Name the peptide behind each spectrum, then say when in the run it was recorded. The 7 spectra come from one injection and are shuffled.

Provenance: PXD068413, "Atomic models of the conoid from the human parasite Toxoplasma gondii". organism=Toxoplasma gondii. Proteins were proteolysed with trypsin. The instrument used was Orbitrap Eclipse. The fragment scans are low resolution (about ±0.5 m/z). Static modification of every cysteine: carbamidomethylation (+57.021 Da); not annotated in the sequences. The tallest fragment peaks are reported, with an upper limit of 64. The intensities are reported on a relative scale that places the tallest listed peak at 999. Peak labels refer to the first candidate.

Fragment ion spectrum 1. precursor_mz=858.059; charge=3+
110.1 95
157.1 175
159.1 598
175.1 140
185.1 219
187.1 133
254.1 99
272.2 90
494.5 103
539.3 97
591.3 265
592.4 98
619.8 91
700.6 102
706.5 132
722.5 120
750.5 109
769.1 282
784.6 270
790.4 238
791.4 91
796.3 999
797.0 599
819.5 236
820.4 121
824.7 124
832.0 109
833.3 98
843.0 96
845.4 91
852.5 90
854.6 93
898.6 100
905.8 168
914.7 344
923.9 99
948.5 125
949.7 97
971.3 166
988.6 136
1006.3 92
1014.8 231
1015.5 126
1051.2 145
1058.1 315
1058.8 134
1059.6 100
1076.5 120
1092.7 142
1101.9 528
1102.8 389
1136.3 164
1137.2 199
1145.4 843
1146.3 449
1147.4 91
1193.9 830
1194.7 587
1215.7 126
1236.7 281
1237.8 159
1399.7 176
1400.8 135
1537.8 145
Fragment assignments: 175.1 -> y1 +R | 591.3 -> y5 | 706.5 -> y6 +D | 819.5 -> y7 +L | 948.5 -> y8 +E | 1076.5 -> y9 +Q | 1236.7 -> y10 +C | 1399.7 -> y11 +Y | 700.6 -> y11++ | 769.1 -> y12++ +H | 833.3 -> y13++ +Q | 914.7 -> y14++ +Y | 971.3 -> y15++ +L | 1014.8 -> y16++ +S | 1058.1 -> y17++ +S | 1101.9 -> y18++ +S | 1145.4 -> y19++ +S | 1193.9 -> y20++ +P | 796.3 -> y20+++ | 187.1 -> b2 +SV | 157.1 -> y1-H2O | 1092.7 -> y18-H2O++ | 1136.3 -> y19-H2O++ | 159.1 -> a2 | 110.1 -> immonium H | 592.4 -> y5 iso1 | 820.4 -> y7 iso1 | 949.7 -> y8 iso1 | 1237.8 -> y10 iso1 | 1400.8 -> y11 iso1
ID: SVPSSSSLYQHYCQELDSELSR, confident, 99%
Retention time: 74.9 min

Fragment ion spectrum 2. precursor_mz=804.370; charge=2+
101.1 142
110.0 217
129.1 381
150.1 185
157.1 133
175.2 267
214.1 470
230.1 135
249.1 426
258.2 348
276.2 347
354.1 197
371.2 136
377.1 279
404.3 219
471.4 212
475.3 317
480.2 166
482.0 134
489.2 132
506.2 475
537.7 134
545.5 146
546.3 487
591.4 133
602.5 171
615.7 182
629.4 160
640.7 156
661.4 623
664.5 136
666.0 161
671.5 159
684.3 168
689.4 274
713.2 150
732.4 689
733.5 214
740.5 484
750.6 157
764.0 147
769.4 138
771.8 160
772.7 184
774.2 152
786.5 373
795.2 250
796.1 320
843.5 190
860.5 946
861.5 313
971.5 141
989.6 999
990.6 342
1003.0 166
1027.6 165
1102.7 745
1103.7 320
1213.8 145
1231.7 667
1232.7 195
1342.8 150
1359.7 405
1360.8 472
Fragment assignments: 175.2 -> y1 +R | 276.2 -> y2 +T | 404.3 -> y3 +Q | 475.3 -> y4 +A | 546.3 -> y5 +A | 661.4 -> y6 +D | 732.4 -> y7 +A | 860.5 -> y8 +Q | 989.6 -> y9 +E | 1102.7 -> y10 +L | 1231.7 -> y11 +E | 1359.7 -> y12 +Q | 249.1 -> b2 +TM(ox) | 377.1 -> b3 +Q | 506.2 -> b4 +E | 157.1 -> y1-H2O | 258.2 -> y2-H2O | 843.5 -> y8-NH3 | 971.5 -> y9-H2O | 671.5 -> y12-H2O++ | 489.2 -> b4-NH3 | 591.4 -> a5 | 733.5 -> y7 iso1 | 861.5 -> y8 iso1 | 990.6 -> y9 iso1 | 1103.7 -> y10 iso1 | 1232.7 -> y11 iso1
ID: TM(ox)QELEQADAAQTR, confident, 99%
Retention time: 20.3 min

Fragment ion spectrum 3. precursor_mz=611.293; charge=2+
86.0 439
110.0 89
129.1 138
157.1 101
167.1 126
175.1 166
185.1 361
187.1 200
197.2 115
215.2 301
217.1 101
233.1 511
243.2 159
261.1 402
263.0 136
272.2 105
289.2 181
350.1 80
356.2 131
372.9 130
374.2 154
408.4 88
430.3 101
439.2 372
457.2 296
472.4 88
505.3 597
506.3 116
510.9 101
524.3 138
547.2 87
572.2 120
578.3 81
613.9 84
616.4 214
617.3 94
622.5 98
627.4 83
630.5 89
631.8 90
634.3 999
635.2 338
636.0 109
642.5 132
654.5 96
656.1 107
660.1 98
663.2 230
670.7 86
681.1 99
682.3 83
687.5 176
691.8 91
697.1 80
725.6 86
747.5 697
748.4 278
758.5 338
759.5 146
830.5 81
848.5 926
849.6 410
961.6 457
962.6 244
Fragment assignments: 175.1 -> y1 +R | 289.2 -> y2 +N | 505.3 -> y4 +SE | 634.3 -> y5 +E | 747.5 -> y6 +L | 848.5 -> y7 +T | 961.6 -> y8 +L | 261.1 -> b2 +EM | 374.2 -> b3 +L | 157.1 -> y1-H2O | 272.2 -> y2-NH3 | 830.5 -> y7-H2O | 243.2 -> b2-H2O | 356.2 -> b3-H2O | 457.2 -> b4-H2O | 233.1 -> a2 | 86.0 -> immonium L/I | 506.3 -> y4 iso1 | 635.2 -> y5 iso1 | 748.4 -> y6 iso1 | 849.6 -> y7 iso1 | 962.6 -> y8 iso1
ID: EMLTLESENR, confident, 99%
Retention time: 38.1 min

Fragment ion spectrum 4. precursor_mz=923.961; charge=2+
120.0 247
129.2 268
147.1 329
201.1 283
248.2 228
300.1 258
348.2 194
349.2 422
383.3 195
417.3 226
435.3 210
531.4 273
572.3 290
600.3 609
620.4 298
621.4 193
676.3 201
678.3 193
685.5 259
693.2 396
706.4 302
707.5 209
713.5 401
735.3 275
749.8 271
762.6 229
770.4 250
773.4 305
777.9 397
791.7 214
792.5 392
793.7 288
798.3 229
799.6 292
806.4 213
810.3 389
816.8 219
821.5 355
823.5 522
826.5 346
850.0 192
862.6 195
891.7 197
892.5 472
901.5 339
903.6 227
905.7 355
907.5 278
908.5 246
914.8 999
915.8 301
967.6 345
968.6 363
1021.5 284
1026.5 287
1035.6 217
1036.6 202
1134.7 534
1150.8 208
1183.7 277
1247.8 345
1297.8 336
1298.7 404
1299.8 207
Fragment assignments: 147.1 -> y1 +K | 821.5 -> y8 | 892.5 -> y9 +A | 1021.5 -> y10 +E | 1134.7 -> y11 +L | 1247.8 -> y12 +L | 693.2 -> y13++ +H | 300.1 -> b3 +LDA | 600.3 -> b5 +YH | 713.5 -> b6 +L | 826.5 -> b7 +L | 1026.5 -> b9 +EA | 129.2 -> y1-H2O | 435.3 -> a4 | 572.3 -> a5 | 201.1 -> a2 or y2-NH3 | 914.8 -> p-H2O++
ID: LDAYHLLEASQSETAAK, confident, 99%
Retention time: 64.9 min

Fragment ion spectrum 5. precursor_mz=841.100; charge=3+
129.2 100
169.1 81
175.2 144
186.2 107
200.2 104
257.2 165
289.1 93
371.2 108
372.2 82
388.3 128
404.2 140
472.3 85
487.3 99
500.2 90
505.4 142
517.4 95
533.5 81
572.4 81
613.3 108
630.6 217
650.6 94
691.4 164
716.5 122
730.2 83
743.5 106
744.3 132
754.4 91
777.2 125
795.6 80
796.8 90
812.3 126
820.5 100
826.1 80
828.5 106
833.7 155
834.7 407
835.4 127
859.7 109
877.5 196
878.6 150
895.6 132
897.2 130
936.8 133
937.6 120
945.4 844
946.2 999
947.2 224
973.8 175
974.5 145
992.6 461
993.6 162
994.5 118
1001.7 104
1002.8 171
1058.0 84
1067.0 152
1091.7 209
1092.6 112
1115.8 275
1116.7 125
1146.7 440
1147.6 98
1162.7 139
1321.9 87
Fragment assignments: 505.4 -> y5 | 691.4 -> y7 +SV | 820.5 -> y8 +E | 877.5 -> y9 +G | 992.6 -> y10 +D | 1091.7 -> y11 +V | 1162.7 -> y12 +A | 946.2 -> y19++ | 186.2 -> b2 +GQ | 257.2 -> b3 +A | 517.4 -> b5 +FL | 630.6 -> b6 +L | 743.5 -> b7 +L | 974.5 -> y10-H2O | 169.1 -> b2-NH3 | 613.3 -> b6-NH3 | 129.2 -> y1-H2O or b3++ | 404.2 -> b4 or y4 | 835.4 -> p-H2O+++ | 993.6 -> y10 iso1 | 1092.6 -> y11 iso1
ID: GQAFLLLNDTQSAAVDGESVTVGTK, confident, 99%
Retention time: 81.9 min

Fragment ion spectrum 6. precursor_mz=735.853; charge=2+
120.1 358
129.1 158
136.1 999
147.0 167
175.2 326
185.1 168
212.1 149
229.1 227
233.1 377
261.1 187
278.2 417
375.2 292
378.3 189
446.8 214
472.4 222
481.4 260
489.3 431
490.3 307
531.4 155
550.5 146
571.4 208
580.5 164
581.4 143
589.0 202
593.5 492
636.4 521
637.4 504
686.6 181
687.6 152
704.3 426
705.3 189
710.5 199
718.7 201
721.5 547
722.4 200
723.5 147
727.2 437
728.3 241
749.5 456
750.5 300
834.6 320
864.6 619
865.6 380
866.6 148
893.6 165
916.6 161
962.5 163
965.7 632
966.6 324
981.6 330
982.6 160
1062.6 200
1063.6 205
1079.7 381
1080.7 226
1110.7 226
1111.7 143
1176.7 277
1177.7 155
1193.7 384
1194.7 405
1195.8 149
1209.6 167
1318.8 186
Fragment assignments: 175.2 -> y1 +R | 489.3 -> y4 +NTV | 636.4 -> y5 +F | 749.5 -> y6 +L | 864.6 -> y7 +D | 965.7 -> y8 +T | 1079.7 -> y9 +N | 1193.7 -> y10 +N | 278.2 -> b2 +YN | 722.4 -> b6 | 472.4 -> y4-NH3 | 1062.6 -> y9-NH3 | 261.1 -> b2-NH3 | 704.3 -> b6-H2O | 375.2 -> b3-NH3 or y3 | 727.2 -> p-H2O++ | 120.1 -> immonium F | 865.6 -> y7 iso1 | 966.6 -> y8 iso1 | 1080.7 -> y9 iso1
ID: YNNNTDLFNTVR, confident, 99%
Retention time: 51.8 min

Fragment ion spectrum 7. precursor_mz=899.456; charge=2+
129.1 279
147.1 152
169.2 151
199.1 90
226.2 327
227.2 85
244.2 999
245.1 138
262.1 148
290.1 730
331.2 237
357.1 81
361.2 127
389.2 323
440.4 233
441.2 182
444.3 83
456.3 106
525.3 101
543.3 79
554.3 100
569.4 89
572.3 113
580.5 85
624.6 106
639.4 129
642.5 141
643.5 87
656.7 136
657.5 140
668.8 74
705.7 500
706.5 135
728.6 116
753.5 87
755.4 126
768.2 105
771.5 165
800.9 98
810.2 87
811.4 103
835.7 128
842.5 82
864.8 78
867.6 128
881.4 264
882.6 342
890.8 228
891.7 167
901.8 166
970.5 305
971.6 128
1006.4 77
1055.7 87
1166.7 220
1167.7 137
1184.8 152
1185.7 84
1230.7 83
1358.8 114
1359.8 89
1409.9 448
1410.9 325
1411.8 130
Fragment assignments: 147.1 -> y1 +K | 244.2 -> y2 +P | 440.4 -> y4 +PV | 639.4 -> y6 +AQ | 867.6 -> y8 +VE | 1055.7 -> y10 +ST | 1184.8 -> y11 +E | 1409.9 -> y13 +PK | 705.7 -> y13++ | 290.1 -> b2 +CE | 389.2 -> b3 +V | 1230.7 -> b11 | 1358.8 -> b12 +Q | 728.6 -> b13++ +P | 129.1 -> y1-H2O | 226.2 -> y2-H2O | 262.1 -> a2 | 361.2 -> a3 | 1185.7 -> y11 iso1 | 1359.8 -> b12 iso1 | 1410.9 -> y13 iso1
ID: CEVPKESTVEAQPVPK, confident, 99%
Retention time: 28.1 min